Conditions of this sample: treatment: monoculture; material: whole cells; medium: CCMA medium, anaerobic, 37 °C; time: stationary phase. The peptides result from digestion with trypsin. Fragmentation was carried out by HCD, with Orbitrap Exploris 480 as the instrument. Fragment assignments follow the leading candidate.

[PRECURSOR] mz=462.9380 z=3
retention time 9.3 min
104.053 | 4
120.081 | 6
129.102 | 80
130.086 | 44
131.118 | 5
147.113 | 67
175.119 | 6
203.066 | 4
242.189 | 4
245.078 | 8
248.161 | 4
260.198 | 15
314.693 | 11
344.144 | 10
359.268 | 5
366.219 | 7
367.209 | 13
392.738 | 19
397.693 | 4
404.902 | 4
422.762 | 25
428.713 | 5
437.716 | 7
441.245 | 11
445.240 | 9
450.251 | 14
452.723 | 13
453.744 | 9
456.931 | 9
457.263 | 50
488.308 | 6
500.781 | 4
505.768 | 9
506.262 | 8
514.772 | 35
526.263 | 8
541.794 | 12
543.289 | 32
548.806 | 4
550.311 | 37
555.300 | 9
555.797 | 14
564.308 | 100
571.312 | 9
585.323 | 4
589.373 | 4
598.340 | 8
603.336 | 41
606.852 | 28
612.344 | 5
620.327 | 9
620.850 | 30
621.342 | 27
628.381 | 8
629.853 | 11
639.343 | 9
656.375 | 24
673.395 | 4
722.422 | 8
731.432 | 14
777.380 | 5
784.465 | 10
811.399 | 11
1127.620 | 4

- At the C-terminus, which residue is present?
  Lysine, written K.

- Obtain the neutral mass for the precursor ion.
  It comes to 1385.792 Da, via (m/z − 1.00728) × 3.

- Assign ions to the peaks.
  y1-H2O at 129.102; y1-NH3 at 130.086; y1 at 147.113; y2-H2O at 242.189; internal DE at 245.078; y2 at 260.198; internal DEV at 344.144; y3 at 359.268; y6++ at 366.219; b6++ at 392.738; y7++ at 422.762; b7-H2O++ at 441.245; b7++ at 450.251; prec-H2O+++ at 456.931; prec-NH3+++ at 457.263; y4 at 488.308; b8-H2O++ at 505.768; b8-NH3++ at 506.262; b8++ at 514.772; b4-NH3 at 526.263; b4 at 543.289; b9-H2O++ at 555.300; b9-NH3++ at 555.797; b9++ at 564.308; y5-H2O at 585.323; y5 at 603.336; b10++ at 620.850; y10-NH3++ at 621.342; a5 at 628.381; y10++ at 629.853; b5-NH3 at 639.343; b5 at 656.375; y6 at 731.432; b6 at 784.465

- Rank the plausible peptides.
  1) KREELKDEVIK (99%)

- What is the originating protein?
  Uncharacterized protein (H0S71_01575, A0A2L1CD36, Methanococcus maripaludis), residues 36 to 46 (not unique: other genes encoding it, 3).

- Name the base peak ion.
  That's b9++ at m/z 564.308, in other words the first 9 residues (KREELKDEV), charge 2+.

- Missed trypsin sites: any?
  3 skipped, after K1, R2 and K6.